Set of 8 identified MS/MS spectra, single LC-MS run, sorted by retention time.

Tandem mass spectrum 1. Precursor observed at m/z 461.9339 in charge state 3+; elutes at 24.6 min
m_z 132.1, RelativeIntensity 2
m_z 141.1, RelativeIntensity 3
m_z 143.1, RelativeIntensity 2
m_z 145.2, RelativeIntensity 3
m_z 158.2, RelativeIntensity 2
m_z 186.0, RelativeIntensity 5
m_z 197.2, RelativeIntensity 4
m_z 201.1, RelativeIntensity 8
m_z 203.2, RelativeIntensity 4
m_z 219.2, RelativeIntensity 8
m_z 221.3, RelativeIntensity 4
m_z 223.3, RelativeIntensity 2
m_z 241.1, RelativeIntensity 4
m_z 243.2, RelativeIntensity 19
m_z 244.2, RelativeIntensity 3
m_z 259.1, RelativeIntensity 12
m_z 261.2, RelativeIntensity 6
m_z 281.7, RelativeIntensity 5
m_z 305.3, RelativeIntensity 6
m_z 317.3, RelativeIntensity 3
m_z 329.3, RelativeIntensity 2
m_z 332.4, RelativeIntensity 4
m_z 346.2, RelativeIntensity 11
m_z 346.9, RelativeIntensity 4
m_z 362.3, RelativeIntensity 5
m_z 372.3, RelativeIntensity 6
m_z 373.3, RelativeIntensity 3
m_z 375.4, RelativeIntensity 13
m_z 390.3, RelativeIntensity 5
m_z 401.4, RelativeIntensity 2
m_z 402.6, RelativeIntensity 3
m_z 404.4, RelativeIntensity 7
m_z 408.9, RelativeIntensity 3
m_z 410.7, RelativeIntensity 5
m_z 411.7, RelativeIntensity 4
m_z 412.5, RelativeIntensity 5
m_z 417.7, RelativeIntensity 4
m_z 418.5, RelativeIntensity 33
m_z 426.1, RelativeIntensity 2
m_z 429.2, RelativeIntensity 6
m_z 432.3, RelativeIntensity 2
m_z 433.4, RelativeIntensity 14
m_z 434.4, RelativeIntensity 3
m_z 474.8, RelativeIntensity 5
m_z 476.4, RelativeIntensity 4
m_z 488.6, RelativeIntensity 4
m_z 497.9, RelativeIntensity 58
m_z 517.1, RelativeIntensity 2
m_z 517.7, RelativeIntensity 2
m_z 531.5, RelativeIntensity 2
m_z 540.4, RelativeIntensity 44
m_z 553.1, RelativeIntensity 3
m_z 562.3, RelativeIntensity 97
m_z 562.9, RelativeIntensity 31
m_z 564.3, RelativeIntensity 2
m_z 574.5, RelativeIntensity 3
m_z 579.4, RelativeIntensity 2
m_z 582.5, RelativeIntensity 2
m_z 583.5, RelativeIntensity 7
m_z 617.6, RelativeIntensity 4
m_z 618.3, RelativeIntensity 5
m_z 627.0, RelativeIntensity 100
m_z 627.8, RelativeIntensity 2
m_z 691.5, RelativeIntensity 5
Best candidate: (+304.21)-GAEK(+304.21)EEL - confident, 99%
Modified residues: an iTRAQ 8-plex tag on the N-terminus and an iTRAQ 8-plex tag on K4
Formula: C46[13C]14H102N14[15N]2O20
Bond coverage: 5 of 6
Protein match: Endoplasmic reticulum resident protein 29 (Erp29, P52555)
Fragment assignments: 132.1 = y1; 243.2 = y2-H2O; 261.2 = y2; 362.3 = b1; 372.3 = y3-H2O; 390.3 = y3; 433.4 = b2; 434.4 = b2 isotope; 476.4 = y5++; 497.9 = b4++; 562.3 = b5++ or b3; 627.0 = b6++

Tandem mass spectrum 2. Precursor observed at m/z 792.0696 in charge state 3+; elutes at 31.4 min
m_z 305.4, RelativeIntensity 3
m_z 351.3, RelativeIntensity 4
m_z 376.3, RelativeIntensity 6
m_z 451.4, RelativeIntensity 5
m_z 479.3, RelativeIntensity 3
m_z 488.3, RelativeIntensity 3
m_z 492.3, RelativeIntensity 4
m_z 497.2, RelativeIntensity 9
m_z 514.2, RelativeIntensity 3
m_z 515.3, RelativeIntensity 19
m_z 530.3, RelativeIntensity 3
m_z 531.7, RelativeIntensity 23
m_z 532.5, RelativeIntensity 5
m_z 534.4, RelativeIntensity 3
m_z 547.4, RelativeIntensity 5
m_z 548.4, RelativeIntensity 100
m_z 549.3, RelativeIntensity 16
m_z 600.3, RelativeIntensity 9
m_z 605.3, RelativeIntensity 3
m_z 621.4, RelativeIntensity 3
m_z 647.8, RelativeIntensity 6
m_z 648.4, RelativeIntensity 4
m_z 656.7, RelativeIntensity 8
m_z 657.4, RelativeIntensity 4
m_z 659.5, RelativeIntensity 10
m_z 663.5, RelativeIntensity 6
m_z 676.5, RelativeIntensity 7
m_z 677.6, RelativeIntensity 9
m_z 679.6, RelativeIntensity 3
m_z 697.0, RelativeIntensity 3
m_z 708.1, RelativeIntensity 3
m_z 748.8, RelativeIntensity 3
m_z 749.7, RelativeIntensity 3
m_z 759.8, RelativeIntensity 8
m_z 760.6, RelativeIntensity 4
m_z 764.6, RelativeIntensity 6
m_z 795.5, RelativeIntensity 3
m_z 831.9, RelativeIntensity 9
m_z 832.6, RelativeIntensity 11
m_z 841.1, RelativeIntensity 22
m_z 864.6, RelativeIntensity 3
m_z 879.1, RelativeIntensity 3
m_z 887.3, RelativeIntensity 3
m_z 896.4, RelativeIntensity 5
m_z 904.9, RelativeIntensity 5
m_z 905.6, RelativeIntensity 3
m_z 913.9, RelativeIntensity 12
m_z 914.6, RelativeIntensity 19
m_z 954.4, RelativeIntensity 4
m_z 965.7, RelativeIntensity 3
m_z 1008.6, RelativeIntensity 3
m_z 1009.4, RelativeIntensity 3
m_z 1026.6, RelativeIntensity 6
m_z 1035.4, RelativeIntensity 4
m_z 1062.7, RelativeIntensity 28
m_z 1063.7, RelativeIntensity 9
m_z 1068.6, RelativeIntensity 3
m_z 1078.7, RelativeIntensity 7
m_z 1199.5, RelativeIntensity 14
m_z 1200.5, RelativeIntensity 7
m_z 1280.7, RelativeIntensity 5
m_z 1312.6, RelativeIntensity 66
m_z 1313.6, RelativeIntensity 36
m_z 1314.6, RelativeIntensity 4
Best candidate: (+304.21)-TQSSSC(+57.02)EDLPSTTQPK(+304.21) - confident, 99%
Modified residues: an iTRAQ 8-plex tag on the N-terminus, carbamidomethylation on C6 and an iTRAQ 8-plex tag on K16
Formula: C84[13C]14H164N26[15N]2O37S
Bond coverage: 8 of 15
Protein match: Calcium/calmodulin dependent serine protein kinase (Cask, A0A8I6APQ1)
Fragment assignments: 451.4 = y1; 530.3 = y2-H2O; 531.7 = y7++; 534.4 = b2; 548.4 = y2; 549.3 = y2 isotope; 600.3 = b8++; 621.4 = b3; 647.8 = b9-H2O++; 656.7 = b9++; 676.5 = y3; 795.5 = b5; 841.1 = b13-H2O++; 904.9 = b14-H2O++; 913.9 = b14++; 1062.7 = y7; 1063.7 = y7 isotope; 1199.5 = b8; 1200.5 = b8 isotope; 1312.6 = b9; 1313.6 = b9 isotope

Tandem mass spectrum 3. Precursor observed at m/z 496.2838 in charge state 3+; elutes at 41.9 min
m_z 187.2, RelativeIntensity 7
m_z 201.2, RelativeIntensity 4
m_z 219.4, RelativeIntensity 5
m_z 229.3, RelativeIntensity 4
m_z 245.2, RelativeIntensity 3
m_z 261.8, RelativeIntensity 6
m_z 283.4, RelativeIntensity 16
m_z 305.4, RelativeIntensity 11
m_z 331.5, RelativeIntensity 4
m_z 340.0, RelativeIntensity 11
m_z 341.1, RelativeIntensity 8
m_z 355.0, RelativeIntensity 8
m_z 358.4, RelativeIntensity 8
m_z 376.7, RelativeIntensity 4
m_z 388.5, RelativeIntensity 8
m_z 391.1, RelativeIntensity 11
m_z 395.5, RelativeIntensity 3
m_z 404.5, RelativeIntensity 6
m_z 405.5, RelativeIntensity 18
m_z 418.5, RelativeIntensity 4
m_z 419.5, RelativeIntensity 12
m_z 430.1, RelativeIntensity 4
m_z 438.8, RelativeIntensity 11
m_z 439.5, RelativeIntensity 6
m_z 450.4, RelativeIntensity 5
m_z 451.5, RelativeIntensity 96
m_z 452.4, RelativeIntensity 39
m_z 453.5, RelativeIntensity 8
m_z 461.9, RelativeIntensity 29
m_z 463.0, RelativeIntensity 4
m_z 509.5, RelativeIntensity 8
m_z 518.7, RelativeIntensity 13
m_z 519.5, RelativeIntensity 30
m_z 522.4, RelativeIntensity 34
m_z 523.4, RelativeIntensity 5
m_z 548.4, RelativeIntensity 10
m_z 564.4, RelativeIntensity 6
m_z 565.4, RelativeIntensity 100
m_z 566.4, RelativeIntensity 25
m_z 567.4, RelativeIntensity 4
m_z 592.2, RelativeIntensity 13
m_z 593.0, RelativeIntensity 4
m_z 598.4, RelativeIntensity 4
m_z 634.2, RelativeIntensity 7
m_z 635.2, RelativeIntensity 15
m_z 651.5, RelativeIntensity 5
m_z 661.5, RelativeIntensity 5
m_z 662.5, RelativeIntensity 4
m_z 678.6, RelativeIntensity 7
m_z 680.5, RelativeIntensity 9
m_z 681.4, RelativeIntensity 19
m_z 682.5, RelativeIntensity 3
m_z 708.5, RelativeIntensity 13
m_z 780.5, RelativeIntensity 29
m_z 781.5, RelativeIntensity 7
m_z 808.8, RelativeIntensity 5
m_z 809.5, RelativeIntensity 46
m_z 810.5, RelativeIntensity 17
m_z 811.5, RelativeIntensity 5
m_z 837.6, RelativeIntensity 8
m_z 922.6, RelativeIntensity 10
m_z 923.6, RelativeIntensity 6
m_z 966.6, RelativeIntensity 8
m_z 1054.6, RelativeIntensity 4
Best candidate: (+304.21)-M(+15.99)IDELNK(+304.21) - probable, 85%; or (+304.21)-M(+15.99)DLENLK(+304.21) - unlikely, 15%
Modified residues: an iTRAQ 8-plex tag on the N-terminus, oxidation on M1 and an iTRAQ 8-plex tag on K7
Formula: C50[13C]14H111N15[15N]2O20S
Bond coverage: 3 of 6
Protein match: Phosphatase and actin regulator 1 (Phactr1, P62024)
Fragment assignments (top candidate): 283.4 = y2++ or b2++; 340.0 = y3++; 404.5 = y4++; 405.5 = b4++; 451.5 = y1; 461.9 = y5++ or b5++; 518.7 = y6++ or b6++; 548.4 = y2-NH3 or b2-NH3; 565.4 = y2 or b2; 661.5 = y3-NH3; 678.6 = y3; 680.5 = b3; 809.5 = b4; 810.5 = b4 isotope; 922.6 = y5 or b5

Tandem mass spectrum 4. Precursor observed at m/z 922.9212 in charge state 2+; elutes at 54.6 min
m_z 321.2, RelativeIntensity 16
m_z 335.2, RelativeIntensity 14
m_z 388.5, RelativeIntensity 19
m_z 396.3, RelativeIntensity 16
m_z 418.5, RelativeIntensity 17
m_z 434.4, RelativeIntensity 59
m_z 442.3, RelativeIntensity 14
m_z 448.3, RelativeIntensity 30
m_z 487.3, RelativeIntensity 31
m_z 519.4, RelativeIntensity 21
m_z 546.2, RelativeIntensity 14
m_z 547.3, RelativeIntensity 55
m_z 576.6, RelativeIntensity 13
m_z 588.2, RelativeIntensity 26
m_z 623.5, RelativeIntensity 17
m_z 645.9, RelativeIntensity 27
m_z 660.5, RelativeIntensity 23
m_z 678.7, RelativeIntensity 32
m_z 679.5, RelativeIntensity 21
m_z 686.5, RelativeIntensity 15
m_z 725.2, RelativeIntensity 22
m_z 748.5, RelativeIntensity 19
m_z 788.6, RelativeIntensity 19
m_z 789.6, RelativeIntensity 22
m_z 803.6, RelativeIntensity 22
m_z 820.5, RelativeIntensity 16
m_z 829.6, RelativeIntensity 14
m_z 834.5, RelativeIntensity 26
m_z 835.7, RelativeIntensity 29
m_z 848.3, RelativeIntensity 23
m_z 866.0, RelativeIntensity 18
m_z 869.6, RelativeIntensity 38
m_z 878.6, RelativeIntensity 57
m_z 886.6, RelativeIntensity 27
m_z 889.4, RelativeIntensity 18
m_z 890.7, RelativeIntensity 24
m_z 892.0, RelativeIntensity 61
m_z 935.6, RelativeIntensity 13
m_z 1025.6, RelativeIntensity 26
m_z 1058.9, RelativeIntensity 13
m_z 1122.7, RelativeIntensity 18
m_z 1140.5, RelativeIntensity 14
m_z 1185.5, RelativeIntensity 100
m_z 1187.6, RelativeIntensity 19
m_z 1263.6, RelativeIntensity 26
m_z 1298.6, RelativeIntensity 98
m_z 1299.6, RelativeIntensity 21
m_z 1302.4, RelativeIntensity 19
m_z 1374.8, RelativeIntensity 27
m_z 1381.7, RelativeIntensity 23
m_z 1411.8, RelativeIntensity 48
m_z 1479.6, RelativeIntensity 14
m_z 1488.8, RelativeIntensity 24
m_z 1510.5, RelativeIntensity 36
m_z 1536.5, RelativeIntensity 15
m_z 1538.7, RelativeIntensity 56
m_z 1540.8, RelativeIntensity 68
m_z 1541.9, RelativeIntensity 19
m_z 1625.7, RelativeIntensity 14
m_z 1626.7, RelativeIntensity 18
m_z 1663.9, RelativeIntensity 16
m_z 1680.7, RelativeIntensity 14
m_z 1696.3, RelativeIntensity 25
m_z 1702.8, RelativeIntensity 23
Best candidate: (+304.21)-ELLC(+57.02)C(+57.02)C(+57.02)GAIEC(+57.02)R - confident, 99%
Modified residues: an iTRAQ 8-plex tag on the N-terminus, carbamidomethylation on C4, carbamidomethylation on C5, carbamidomethylation on C6 and carbamidomethylation on C11
Formula: C66[13C]7H125N22[15N]O24S4
Bond coverage: 7 of 11
Protein match: Histone-lysine N-methyltransferase SETDB1 (Setdb1, D4A081)
Fragment assignments: 335.2 = y2; 434.4 = b1; 519.4 = a2; 547.3 = b2; 660.5 = b3; 820.5 = b4; 1025.6 = y8; 1122.7 = b6-H2O; 1140.5 = b6; 1185.5 = y9; 1298.6 = y10; 1299.6 = y10 isotope; 1381.7 = b9; 1411.8 = y11

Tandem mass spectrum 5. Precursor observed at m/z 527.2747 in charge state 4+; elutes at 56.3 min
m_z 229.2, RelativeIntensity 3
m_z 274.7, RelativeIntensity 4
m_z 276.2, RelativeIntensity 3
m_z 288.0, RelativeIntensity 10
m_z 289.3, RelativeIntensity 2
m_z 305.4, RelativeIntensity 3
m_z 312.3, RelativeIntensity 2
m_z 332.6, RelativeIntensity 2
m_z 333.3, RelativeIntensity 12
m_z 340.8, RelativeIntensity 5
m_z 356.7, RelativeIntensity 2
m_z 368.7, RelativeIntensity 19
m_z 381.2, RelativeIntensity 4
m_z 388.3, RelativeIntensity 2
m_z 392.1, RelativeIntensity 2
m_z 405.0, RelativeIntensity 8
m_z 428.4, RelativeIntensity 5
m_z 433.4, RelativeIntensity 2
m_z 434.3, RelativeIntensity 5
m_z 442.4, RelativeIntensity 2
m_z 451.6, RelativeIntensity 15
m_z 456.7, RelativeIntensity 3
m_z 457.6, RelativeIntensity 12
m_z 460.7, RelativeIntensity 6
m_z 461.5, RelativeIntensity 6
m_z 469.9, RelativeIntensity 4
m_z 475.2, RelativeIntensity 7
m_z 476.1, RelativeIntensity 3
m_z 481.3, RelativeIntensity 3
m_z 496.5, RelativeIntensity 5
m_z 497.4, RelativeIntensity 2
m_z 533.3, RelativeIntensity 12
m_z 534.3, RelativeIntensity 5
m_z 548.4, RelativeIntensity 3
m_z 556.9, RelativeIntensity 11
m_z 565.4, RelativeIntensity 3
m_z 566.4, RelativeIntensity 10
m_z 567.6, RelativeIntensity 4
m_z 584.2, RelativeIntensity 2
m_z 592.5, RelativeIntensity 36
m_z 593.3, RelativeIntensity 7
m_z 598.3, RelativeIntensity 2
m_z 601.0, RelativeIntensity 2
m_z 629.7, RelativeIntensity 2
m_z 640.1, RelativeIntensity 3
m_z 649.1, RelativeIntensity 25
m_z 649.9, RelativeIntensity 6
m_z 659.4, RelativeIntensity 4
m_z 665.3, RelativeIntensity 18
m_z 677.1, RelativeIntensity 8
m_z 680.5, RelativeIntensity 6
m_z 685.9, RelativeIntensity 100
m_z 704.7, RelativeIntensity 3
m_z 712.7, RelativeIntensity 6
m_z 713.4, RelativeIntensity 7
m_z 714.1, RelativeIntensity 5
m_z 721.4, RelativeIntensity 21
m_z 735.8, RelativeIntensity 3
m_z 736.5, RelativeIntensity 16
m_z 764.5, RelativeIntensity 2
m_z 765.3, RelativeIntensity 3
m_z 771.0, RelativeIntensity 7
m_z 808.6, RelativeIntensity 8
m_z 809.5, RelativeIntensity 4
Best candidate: (+304.21)-TC(+57.02)VAPDVFAENM(+15.99)K(+304.21) - confident, 98%
Modified residues: an iTRAQ 8-plex tag on the N-terminus, carbamidomethylation on C2, oxidation on M12 and an iTRAQ 8-plex tag on K13
Formula: C77[13C]14H148N22[15N]2O28S2
Bond coverage: 4 of 12
Protein match: Hydroxymethylglutaryl-CoA synthase, cytoplasmic (Hmgcs1, P17425)
Fragment assignments: 333.3 = b3++; 451.6 = y1; 566.4 = b2; 665.3 = b3; 677.1 = y9-H2O++; 685.9 = y9++; 721.4 = y10++; 736.5 = b4

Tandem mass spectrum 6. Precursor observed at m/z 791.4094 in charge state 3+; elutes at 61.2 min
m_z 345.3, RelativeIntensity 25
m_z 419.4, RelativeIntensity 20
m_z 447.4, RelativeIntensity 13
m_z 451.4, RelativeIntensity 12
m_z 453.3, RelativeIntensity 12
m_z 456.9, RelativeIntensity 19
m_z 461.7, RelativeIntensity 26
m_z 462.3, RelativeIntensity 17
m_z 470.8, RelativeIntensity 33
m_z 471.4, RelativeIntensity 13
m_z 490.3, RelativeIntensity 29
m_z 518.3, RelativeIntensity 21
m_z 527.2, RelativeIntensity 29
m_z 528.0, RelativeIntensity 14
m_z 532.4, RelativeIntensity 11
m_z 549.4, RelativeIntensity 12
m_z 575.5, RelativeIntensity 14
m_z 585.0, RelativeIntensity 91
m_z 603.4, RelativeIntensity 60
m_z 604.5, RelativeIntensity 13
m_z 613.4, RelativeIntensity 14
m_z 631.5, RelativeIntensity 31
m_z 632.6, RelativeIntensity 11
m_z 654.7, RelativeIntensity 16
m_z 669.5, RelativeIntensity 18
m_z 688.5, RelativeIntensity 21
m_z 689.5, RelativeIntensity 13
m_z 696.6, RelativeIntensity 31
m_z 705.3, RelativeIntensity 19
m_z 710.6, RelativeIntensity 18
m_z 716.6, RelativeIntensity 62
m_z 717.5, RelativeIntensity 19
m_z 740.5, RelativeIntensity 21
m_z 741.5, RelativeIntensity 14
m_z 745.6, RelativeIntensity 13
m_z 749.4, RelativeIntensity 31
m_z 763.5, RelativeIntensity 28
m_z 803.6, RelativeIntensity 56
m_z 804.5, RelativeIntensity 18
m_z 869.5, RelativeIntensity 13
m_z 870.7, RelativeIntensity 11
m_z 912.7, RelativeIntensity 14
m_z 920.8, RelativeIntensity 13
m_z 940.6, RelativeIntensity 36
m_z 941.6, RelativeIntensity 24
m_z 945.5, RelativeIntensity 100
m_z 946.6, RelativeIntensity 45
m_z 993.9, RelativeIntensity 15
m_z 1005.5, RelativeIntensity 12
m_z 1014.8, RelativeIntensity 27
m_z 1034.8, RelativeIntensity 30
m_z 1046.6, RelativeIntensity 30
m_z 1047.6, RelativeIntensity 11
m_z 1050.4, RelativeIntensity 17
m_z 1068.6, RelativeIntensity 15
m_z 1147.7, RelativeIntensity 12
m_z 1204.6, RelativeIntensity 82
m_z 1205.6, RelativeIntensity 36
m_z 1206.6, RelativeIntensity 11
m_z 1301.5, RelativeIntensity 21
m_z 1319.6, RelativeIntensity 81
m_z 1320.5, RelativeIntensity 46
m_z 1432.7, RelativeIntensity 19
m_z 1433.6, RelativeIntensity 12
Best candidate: (+304.21)-NALISHLDGTTPVC(+57.02)EDIGR - confident, 99%
Modified residues: an iTRAQ 8-plex tag on the N-terminus and carbamidomethylation on C14
Formula: C93[13C]7H166N29[15N]O34S
Bond coverage: 13 of 18
Protein match: Cytochrome b-c1 complex subunit 1, mitochondrial (Uqcrc1, Q68FY0)
Fragment assignments: 345.3 = y3; 419.4 = b1; 462.3 = a2; 470.8 = b6++; 490.3 = b2; 575.5 = a3; 585.0 = b8++; 603.4 = b3; 604.5 = b3 isotope; 613.4 = b9++; 688.5 = a4; 716.6 = b4; 717.5 = b4 isotope; 749.4 = y6; 803.6 = b5; 804.5 = b5 isotope; 940.6 = b6; 941.6 = b6 isotope; 945.5 = y8; 946.6 = y8 isotope; 1014.8 = b16++; 1046.6 = y9; 1047.6 = y9 isotope; 1147.7 = y10; 1204.6 = y11; 1205.6 = y11 isotope; 1319.6 = y12; 1320.5 = y12 isotope; 1432.7 = y13; 1433.6 = y13 isotope

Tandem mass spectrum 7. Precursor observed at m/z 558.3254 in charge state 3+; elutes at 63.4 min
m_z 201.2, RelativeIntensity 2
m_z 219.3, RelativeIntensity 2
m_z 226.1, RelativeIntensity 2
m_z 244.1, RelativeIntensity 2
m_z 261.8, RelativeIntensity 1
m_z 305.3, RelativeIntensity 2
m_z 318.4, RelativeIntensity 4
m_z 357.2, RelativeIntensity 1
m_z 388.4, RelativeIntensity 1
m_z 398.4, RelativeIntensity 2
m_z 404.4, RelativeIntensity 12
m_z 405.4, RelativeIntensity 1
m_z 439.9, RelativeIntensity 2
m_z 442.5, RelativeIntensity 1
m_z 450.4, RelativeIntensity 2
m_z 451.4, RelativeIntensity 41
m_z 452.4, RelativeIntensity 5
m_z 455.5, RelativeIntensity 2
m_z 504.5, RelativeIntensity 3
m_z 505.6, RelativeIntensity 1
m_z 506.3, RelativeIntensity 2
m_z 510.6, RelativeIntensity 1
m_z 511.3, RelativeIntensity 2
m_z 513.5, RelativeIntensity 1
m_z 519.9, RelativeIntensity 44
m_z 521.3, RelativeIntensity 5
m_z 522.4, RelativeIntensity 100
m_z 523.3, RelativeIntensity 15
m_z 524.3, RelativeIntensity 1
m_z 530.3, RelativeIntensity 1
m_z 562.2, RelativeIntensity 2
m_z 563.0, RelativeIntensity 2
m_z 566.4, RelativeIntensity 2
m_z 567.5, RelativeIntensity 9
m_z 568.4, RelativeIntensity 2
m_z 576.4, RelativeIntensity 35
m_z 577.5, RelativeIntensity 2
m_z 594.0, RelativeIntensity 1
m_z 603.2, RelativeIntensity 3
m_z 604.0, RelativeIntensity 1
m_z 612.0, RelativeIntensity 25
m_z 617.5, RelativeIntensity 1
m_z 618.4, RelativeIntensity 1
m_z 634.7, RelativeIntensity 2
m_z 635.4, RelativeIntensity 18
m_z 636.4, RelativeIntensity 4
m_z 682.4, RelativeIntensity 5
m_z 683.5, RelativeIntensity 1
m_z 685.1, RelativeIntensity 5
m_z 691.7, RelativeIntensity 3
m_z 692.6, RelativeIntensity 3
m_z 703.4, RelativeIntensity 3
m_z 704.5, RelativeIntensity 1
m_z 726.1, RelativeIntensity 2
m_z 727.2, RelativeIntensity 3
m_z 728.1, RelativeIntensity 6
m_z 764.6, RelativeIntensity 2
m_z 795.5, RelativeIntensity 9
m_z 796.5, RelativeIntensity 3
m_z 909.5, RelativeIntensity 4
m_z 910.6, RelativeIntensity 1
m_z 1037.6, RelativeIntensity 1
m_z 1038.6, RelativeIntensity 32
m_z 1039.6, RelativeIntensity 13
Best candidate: (+304.21)-VYDLNEIAK(+304.21) - confident, 99%
Modified residues: an iTRAQ 8-plex tag on the N-terminus and an iTRAQ 8-plex tag on K9
Formula: C62[13C]14H125N17[15N]2O22
Bond coverage: 7 of 8
Fragment assignments: 318.4 = y3++; 404.4 = b1; 405.4 = b1 isotope; 451.4 = y1; 452.4 = y1 isotope; 519.9 = b6++; 522.4 = y2; 523.3 = y2 isotope; 567.5 = b7-H2O++ or b2; 576.4 = b7++; 612.0 = b8++; 635.4 = y3; 636.4 = y3 isotope; 682.4 = b3; 683.5 = b3 isotope; 764.6 = y4; 795.5 = b4; 796.5 = b4 isotope; 909.5 = b5; 910.6 = b5 isotope; 1038.6 = b6; 1039.6 = b6 isotope

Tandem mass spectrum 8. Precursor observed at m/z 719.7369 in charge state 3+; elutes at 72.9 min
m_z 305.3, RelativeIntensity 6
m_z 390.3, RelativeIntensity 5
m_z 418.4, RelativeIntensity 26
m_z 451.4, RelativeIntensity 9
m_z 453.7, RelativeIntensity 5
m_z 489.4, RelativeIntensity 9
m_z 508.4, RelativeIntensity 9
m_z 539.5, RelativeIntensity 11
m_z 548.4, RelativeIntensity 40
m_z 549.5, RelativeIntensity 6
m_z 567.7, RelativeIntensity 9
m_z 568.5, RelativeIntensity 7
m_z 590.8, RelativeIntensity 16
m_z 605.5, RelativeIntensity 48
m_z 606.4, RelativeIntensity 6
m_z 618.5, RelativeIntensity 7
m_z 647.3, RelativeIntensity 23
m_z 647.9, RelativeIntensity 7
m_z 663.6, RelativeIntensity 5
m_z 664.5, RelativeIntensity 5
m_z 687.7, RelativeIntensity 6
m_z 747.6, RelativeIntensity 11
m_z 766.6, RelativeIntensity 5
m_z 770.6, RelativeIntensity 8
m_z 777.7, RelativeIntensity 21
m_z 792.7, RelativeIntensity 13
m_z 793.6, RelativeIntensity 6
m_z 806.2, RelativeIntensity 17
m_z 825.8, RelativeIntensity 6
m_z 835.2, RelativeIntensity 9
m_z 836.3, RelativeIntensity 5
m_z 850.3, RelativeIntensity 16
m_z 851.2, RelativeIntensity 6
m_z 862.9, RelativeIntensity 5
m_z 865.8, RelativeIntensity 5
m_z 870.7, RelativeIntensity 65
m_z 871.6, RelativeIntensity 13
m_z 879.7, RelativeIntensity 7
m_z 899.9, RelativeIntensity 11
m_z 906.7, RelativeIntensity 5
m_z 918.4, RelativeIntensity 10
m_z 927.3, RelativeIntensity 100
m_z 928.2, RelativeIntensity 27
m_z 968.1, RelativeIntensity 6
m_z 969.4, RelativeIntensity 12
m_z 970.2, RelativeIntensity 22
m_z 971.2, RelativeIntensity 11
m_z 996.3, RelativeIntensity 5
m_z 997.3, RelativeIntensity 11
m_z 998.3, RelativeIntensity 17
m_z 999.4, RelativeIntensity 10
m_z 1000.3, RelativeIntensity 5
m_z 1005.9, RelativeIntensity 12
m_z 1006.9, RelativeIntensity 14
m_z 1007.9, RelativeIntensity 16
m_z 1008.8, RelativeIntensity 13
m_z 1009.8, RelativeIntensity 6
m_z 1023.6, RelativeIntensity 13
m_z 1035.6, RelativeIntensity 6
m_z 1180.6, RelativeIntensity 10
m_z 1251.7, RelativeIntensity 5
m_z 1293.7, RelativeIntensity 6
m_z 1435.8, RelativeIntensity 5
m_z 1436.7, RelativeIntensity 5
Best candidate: (+304.21)-IAEEFEVELERGK(+304.21) - confident, 99%
Modified residues: an iTRAQ 8-plex tag on the N-terminus and an iTRAQ 8-plex tag on K13
Formula: C82[13C]14H157N23[15N]2O30
Bond coverage: 8 of 12
Protein match: Pyruvate carboxylase, mitochondrial (Pc, P52873)
Fragment assignments: 390.3 = a1; 418.4 = b1; 451.4 = y1; 489.4 = b2; 508.4 = y2; 567.7 = y7++; 618.5 = b3; 747.6 = b4 or b10++; 770.6 = y10++; 835.2 = y11++; 870.7 = y12++; 906.7 = y5; 1023.6 = b6; 1035.6 = y6; 1251.7 = b8

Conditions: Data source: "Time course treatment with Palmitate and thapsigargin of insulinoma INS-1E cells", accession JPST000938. Species sampled: Rattus rattus. Recorded for this sample: material: INS-1E insulinoma cells; strain: INS-1E. Proteolysis: trypsin. Fragment spectra were generated by CID and measured on LTQ Orbitrap Velos. Expect fragment mass errors of up to 0.5 m/z.